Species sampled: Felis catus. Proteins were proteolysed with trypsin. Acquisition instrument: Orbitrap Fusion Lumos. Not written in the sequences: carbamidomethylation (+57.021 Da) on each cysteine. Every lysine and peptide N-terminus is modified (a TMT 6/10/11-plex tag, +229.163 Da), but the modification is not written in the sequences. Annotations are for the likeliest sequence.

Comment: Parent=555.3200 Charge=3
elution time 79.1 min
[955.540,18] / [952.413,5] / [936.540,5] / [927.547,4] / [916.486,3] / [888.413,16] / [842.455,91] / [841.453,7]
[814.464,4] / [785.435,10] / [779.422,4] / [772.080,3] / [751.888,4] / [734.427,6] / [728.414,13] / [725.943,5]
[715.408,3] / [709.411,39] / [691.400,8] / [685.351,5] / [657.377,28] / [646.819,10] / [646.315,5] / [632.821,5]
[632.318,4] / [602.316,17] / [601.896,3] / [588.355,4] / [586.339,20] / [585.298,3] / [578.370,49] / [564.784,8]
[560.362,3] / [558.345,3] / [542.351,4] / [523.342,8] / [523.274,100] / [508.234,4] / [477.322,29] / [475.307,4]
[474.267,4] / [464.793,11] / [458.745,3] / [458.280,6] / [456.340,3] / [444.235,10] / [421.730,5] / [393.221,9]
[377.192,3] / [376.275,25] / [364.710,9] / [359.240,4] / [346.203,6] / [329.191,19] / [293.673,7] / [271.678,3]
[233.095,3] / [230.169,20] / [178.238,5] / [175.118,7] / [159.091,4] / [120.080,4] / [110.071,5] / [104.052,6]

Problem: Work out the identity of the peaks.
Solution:
ion	m/z
y1	376.275
y2	477.322
y3	578.370
y4	709.411
y7	936.540
b2	458.280
b3	586.339
b4	657.377
b5	728.414
b6	785.435
b7	842.455
b8	955.540
y3-H2O	560.362
y4-H2O	691.400
y4-H2O(2+)	346.203
a3	558.345
a7	814.464
a8	927.547
MT internal	233.095
immonium M	104.052
cleaved tag	230.169

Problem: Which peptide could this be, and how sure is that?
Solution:
  DIQAAGGIMTTK [very high, 99%]

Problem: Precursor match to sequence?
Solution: From the calculated m/z, 555.3200, an error of +0.1 ppm follows.